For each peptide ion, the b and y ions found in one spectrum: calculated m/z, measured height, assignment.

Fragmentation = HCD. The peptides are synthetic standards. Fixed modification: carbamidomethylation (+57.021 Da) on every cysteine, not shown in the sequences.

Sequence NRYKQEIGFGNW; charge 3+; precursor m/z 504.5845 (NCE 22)
205.097	29	y1
271.151	2	b2
319.140	3	y2
345.688	1	b5²⁺
376.162	2	y3
410.209	4	b6²⁺
434.215	2	b3
466.751	13	b7²⁺
495.262	8	b8²⁺
562.310	3	b4
568.796	21	b9²⁺
580.251	1	y5
597.307	16	b10²⁺
654.328	100	b11²⁺
819.411	1	b6
932.495	2	b7
989.516	1	b8

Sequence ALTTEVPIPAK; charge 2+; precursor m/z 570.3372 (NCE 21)
147.113	4	y1
185.128	51	b2
218.150	2	y2
286.176	31	b3
315.203	80	y3
387.224	6	b4
427.753	5	y8²⁺
428.287	1	y4
478.277	68	y9²⁺
516.266	22	b5
525.340	83	y5
534.819	4	y10²⁺
615.335	37	b6
624.408	52	y6
712.388	2	b7
753.451	45	y7
825.472	23	b8
854.498	57	y8
955.546	100	y9
993.562	2	b10

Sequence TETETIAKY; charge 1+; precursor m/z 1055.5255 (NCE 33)
231.098	89	b2
310.176	67	y2
332.145	100	b3
381.213	55	y3
461.188	56	b4
494.297	25	y4
562.235	79	b5
595.345	27	y5
675.320	22	b6
724.388	10	y6
746.357	14	b7
825.435	19	y7

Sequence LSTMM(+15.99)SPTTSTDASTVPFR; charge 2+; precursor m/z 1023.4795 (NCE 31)
175.119	3	y1
201.123	3	b2
302.171	5	b3
419.240	48	y3
518.309	5	y4
619.356	4	y5
690.344	6	y13²⁺
706.388	8	y6
777.425	25	y7
892.452	11	y8
993.500	11	y9
1080.532	21	y10
1181.580	12	y11
1282.627	8	y12
1379.680	100	y13
1466.712	44	y14
1613.748	9	y15

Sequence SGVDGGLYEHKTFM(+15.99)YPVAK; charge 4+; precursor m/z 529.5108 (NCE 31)
145.061	42	b2
147.113	27	y1
159.113	2	y3²⁺
207.639	2	y4²⁺
218.150	23	y2
244.129	16	b3
317.218	3	y3
359.156	8	b4
413.218	5	y10³⁺
414.271	22	y4
486.747	4	y8²⁺
510.587	17	y12³⁺
548.281	9	y13³⁺
550.794	12	y9²⁺
567.289	15	y14³⁺
577.334	12	y5
586.296	51	y15³⁺
619.324	42	y10²⁺
624.638	100	y16³⁺
657.661	15	y17³⁺
676.668	6	y18³⁺
683.845	19	y11²⁺
724.370	7	y6
765.376	57	y12²⁺
821.919	8	y13²⁺
850.429	14	y14²⁺
871.438	6	y7
878.940	24	y15²⁺
936.453	34	y16²⁺
972.486	10	y8
1100.581	5	y9

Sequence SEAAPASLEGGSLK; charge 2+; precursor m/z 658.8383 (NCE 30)
147.113	10	y1
217.082	46	b2
288.119	82	b3
359.156	18	b4
404.250	3	y4
461.272	5	y5
479.764	44	y10²⁺
515.282	4	y11²⁺
590.314	8	y6
703.398	5	y7
790.430	11	y8
861.468	10	y9
958.520	100	y10
1029.557	12	y11
1100.595	12	y12

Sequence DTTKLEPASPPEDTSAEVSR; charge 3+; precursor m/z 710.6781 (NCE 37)
175.119	8	y1
217.082	6	b2
262.151	5	y2
318.130	1	b3
344.679	1	b6²⁺
361.219	11	y3
375.193	1	y7²⁺
393.206	1	b7²⁺
446.225	4	b4
490.262	7	y4
497.228	2	y9²⁺
545.754	37	y10²⁺
559.309	11	b5
561.299	12	y5
594.281	100	y11²⁺
637.797	1	y12²⁺
648.331	19	y6
688.351	26	b6
749.379	29	y7
785.404	2	b7
856.441	6	b8
864.406	29	y8
943.473	10	b9
993.448	22	y9
1090.501	69	y10
1187.554	8	y11
1274.586	1	y12

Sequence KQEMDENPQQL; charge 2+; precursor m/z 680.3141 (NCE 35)
132.102	14	y1
257.161	12	b2
260.160	38	y2
381.160	1	b6²⁺
386.203	17	b3
388.219	4	y3
438.182	5	b7²⁺
485.272	32	y4
486.708	26	b8²⁺
517.244	16	b4
550.737	3	b9²⁺
599.315	2	y5
614.767	5	b10²⁺
632.271	32	b5
761.313	30	b6
875.356	100	b7
972.409	6	b8
1100.468	19	b9
1228.526	1	b10

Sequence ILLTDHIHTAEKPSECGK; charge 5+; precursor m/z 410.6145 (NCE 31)
147.113	22	y1
204.134	10	y2
227.175	19	b2
312.148	4	y8³⁺
339.150	40	y6²⁺
364.165	21	y3
403.197	9	y7²⁺
493.208	4	y4
498.577	22	y13³⁺
503.237	6	y9²⁺
536.919	11	y14³⁺
553.761	11	y10²⁺
570.602	56	y15³⁺
580.240	16	y5
608.297	18	y16³⁺
622.290	18	y11²⁺
677.292	100	y6
678.832	15	y12²⁺
747.362	9	y13²⁺
804.875	7	y14²⁺
805.387	13	y7
855.399	4	y15²⁺
934.430	5	y8
1005.467	6	y9
1106.515	6	y10
1243.574	4	y11

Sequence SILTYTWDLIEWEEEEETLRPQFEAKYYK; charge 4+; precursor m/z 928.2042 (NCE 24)
147.113	5	y1
201.123	100	b2
237.123	10	y3²⁺
310.176	3	y2
314.207	40	b3
415.255	32	b4
473.239	2	y3
538.774	2	y8²⁺
578.318	6	b5
587.301	6	y9²⁺
601.334	2	y4
665.351	20	y10²⁺
672.372	2	y5
679.366	5	b6
721.893	11	y11²⁺
730.351	5	y17³⁺
772.417	14	y12²⁺
792.378	18	y18³⁺
801.414	5	y6
835.392	6	y19³⁺
836.938	17	y13²⁺
865.445	6	b7
901.460	28	y14²⁺
910.781	4	y21³⁺
949.124	5	y22³⁺
965.981	27	y15²⁺
980.472	10	b8
1011.150	15	y23³⁺
1030.502	43	y16²⁺
1044.833	20	y24³⁺
1076.541	7	y8
1093.556	15	b9
1095.023	42	y17²⁺
1099.187	19	y25³⁺
1132.870	21	y26³⁺
1134.214	17	b27³⁺
1170.564	26	y27³⁺
1173.594	9	y9
1188.063	43	y18²⁺
1188.568	58	b28³⁺
1206.641	5	b10
1252.584	45	y19²⁺
1309.126	15	y20²⁺
1335.683	5	b11
1365.668	8	y21²⁺
1423.182	10	y22²⁺

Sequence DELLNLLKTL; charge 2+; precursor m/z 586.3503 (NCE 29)
132.102	59	y1
233.150	43	y2
245.077	100	b2
358.161	81	b3
361.245	42	y3
471.245	14	b4
474.329	17	y4
585.288	10	b5
587.413	23	y5
701.456	45	y6
814.540	29	y7
927.624	21	y8
1040.599	24	b9

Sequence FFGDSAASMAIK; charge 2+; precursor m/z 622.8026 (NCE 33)
147.113	26	y1
260.197	20	y2
295.144	22	b2
331.234	17	y3
352.166	6	b3
462.274	10	y4
467.193	3	b4
549.307	12	y5
620.344	19	y6
691.381	12	y7
778.413	22	y8
893.440	13	y9
950.461	100	y10
1097.530	15	y11

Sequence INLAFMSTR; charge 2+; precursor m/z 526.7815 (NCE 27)
175.119	4	y1
228.134	100	b2
276.167	2	y2
321.157	2	y5²⁺
341.218	33	b3
363.199	11	y3
412.255	9	b4
413.218	2	y7²⁺
470.239	3	y8²⁺
494.239	27	y4
559.324	2	b5
641.308	92	y5
712.345	93	y6
825.429	78	y7
939.472	34	y8

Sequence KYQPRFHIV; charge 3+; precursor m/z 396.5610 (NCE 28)
118.086	34	y1
231.170	39	y2
292.166	4	b2
368.229	4	y3
384.729	15	y6²⁺
448.759	12	y7²⁺
479.256	100	b7²⁺
515.298	4	y4
530.290	66	y8²⁺
535.798	7	b8²⁺
768.452	81	y6
957.505	7	b7